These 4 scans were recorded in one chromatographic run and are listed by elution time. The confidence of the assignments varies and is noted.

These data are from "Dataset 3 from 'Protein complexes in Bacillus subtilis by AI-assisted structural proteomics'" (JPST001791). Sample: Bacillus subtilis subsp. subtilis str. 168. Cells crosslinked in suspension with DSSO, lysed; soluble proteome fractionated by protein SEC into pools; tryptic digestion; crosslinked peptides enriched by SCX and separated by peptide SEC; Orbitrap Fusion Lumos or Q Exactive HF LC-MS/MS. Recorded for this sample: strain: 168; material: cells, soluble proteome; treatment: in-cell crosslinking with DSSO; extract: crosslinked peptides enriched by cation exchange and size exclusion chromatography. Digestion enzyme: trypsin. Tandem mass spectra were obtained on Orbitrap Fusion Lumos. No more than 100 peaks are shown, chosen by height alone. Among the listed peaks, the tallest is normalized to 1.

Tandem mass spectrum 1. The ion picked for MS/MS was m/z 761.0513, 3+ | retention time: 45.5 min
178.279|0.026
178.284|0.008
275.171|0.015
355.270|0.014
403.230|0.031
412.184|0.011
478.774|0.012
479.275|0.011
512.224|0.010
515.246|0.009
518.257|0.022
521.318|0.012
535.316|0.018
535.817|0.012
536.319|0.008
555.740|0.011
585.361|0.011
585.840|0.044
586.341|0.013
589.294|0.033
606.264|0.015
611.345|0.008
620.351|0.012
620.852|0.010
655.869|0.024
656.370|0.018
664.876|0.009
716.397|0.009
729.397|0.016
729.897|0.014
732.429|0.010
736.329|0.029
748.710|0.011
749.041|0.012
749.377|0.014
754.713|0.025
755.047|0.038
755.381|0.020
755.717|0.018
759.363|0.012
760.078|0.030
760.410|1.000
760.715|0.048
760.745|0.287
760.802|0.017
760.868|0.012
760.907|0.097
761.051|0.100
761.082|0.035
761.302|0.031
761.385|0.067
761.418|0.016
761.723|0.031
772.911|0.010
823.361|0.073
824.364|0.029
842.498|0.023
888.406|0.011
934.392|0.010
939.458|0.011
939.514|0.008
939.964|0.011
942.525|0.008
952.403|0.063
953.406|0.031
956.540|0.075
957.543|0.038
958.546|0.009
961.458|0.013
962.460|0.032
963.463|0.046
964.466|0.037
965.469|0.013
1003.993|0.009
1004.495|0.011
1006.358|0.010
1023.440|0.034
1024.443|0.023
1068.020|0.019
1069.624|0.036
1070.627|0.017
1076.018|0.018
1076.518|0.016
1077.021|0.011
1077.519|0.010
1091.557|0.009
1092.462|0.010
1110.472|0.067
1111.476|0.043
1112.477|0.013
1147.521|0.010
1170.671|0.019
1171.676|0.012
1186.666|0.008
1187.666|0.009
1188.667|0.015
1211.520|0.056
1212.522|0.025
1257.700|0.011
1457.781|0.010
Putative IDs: unidentified

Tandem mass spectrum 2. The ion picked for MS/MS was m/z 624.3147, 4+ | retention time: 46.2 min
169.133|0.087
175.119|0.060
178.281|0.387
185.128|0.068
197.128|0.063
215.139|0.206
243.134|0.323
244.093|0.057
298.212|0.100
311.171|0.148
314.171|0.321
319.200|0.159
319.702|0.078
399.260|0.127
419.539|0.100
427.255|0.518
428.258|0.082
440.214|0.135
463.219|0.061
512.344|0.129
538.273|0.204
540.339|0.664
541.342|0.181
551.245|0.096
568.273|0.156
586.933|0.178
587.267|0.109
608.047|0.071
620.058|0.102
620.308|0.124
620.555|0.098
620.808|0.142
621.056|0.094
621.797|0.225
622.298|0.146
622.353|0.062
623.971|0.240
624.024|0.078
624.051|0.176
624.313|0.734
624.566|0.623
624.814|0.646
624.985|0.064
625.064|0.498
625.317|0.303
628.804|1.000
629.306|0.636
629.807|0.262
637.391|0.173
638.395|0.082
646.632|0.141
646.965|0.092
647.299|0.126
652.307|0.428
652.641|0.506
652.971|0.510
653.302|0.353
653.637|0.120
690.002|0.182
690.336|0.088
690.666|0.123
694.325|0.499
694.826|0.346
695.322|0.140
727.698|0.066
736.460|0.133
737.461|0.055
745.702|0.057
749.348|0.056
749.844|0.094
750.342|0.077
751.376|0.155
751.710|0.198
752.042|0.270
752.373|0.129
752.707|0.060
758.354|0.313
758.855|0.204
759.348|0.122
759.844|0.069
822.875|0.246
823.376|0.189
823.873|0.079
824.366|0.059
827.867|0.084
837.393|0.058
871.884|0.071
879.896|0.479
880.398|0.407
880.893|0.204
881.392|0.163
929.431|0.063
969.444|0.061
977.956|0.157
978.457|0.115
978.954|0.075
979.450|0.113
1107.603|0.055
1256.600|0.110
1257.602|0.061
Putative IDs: unidentified

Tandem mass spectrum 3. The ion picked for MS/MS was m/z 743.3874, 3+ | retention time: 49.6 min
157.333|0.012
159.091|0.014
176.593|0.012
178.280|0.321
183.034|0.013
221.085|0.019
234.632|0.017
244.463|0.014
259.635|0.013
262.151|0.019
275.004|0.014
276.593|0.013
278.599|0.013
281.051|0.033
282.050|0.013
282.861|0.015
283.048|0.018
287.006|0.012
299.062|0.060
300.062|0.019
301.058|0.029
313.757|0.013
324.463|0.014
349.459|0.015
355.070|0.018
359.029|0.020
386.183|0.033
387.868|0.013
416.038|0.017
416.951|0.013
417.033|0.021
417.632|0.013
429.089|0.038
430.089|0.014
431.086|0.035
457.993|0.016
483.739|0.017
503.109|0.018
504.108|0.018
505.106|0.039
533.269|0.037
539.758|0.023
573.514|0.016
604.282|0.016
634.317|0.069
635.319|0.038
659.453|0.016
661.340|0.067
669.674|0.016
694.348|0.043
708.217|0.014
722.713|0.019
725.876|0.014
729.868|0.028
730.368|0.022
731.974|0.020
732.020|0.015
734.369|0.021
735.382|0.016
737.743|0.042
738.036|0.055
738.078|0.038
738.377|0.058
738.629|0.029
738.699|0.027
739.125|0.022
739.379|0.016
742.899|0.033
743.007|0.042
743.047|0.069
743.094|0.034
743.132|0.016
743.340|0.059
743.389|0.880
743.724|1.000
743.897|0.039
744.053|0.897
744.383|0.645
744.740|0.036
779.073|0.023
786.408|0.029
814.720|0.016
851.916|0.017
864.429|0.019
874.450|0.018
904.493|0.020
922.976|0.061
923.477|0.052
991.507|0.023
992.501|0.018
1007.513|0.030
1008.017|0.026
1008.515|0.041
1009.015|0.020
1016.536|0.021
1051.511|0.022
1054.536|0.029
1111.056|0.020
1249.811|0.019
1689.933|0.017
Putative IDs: no peptide assigned

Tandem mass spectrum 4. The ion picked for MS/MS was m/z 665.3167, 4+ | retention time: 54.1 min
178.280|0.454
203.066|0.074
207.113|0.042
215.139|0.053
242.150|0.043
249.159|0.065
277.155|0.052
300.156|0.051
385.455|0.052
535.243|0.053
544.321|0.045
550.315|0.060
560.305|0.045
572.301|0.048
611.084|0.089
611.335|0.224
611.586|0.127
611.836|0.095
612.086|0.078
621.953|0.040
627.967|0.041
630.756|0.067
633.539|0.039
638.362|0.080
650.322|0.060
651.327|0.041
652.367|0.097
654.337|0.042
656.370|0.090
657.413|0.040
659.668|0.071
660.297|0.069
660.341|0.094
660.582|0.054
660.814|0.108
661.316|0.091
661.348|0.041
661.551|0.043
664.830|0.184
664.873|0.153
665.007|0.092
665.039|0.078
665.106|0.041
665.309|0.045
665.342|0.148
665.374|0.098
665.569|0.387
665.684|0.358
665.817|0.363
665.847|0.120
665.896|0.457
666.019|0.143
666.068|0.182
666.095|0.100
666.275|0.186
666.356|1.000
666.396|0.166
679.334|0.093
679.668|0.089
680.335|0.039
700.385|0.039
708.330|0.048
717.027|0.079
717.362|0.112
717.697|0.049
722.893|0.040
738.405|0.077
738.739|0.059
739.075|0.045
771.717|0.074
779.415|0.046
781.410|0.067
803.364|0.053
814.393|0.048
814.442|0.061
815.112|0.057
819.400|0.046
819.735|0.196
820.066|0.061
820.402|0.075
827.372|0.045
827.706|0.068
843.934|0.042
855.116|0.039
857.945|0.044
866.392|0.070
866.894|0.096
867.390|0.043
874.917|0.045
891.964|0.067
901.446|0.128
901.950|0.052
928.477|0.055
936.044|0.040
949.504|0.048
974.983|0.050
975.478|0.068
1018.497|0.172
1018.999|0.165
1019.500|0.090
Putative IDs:
#1 SDGSYISFDENAC[+71.0371]VIIRDDKSPR 0.90
Assigned peaks: 550.315 y9++, 779.415 y13++, 843.934 y14++, 901.446 y15++, 974.983 y16++, 650.322 y16+++, 1018.497 y17++, 679.334 y17+++, 717.027 y18+++, 819.400 y21+++, 203.066 b2, 660.814 precursor-H2O++++, 679.668 y17+++ M+1, 717.362 y18+++ M+1, 717.697 y18+++ M+2, 901.950 y15++ M+1, 975.478 y16++ M+1, 1018.999 y17++ M+1, 1019.500 y17++ M+2